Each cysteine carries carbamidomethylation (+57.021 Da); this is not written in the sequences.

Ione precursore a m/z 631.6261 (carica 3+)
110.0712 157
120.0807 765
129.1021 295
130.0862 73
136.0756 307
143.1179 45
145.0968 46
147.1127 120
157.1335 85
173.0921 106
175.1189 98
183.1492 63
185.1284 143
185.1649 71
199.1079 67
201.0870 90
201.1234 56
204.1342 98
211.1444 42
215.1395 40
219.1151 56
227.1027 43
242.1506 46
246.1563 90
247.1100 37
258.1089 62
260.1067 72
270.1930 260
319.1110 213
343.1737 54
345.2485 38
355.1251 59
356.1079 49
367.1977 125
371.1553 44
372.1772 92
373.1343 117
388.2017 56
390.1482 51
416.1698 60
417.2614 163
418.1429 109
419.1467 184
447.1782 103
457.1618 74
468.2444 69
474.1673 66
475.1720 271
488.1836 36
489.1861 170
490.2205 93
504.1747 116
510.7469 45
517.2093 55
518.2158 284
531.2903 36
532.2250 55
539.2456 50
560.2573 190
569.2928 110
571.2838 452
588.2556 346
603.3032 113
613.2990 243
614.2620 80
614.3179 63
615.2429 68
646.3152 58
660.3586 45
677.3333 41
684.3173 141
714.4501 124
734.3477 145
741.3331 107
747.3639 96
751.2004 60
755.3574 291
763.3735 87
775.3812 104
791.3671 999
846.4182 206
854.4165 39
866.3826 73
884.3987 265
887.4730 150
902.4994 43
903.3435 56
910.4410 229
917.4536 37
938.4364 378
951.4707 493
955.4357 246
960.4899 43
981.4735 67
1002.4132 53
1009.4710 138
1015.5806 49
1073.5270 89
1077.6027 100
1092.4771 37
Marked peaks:
- 120.0807: Imm-F
- 129.1021: y1-H2O
- 130.0862: y1-NH3
- 136.0756: Imm-Y
- 147.1127: y1
- 204.1342: y2
- 343.1737: b3
- 367.1977: y3
- 468.2444: y4
- 569.2928: y5
- 571.2838: b5
- 684.3173: y6
- 734.3477: b6
- 755.3574: y7
- 763.3735: a7
- 791.3671: b7
- 866.3826: y8-H2O
- 884.3987: y8
- 910.4410: a8
- 938.4364: b8
- 955.4357: y9
- 981.4735: a9
- 1009.4710: b9
Leading candidate: RADIDYGFAEADTTYGK
Match probability: 99%
Theoretical neutral mass: 1891.8588 Da
Error: -1.2 ppm
Intensity explained: 42%
Backbone bonds with an ion: 13 of 16
Observed mass: 1891.856 Da
Order taken from the database: R1-D3, I4-D5

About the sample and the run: Proteolysis was carried out with trypsin. Instrument for these spectra: Orbitrap Exploris 480.